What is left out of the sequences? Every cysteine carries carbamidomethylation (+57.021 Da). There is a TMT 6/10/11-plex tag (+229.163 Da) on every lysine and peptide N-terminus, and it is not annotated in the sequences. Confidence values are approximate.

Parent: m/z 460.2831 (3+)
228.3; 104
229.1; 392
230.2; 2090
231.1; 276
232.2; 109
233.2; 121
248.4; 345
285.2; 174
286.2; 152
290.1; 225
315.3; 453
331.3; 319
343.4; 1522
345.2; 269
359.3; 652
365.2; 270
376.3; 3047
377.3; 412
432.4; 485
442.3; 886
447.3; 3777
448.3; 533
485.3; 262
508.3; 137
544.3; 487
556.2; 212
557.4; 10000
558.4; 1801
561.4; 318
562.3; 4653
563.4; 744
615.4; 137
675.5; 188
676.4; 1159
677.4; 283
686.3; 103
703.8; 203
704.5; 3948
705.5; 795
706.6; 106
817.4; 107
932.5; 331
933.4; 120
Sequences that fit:
1. LVDFLDAK (0.99)
Monoisotopic mass: 1377.8273 Da; Mass error: +0.1 ppm; Explained intensity: 83%; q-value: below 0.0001; Protein: Serpin I2 (Serpini2, Q9JK88); Location: 137-144; Neutral mass: 1377.827 Da
Interpreted peaks:
y1	376.3
y2	447.3
y3	562.3
y4	675.5
b1	343.4
b2	442.3
b3	557.4
b4	704.5
b6	932.5
y1-NH3	359.3
y3-H2O	544.3
a1	315.3
a4	676.4
y1 M+1	377.3
y2 M+1	448.3
b3 M+1	558.4
y3 M+1	563.4
b4 M+1	705.5
b6 M+1	933.4

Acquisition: Sample from Mus musculus. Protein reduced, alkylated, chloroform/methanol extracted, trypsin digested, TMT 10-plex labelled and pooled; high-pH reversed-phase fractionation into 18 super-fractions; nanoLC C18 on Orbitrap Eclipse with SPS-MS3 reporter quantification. The protease used was trypsin. Instrument used: Orbitrap Eclipse. Fragment tolerance: 0.5 m/z.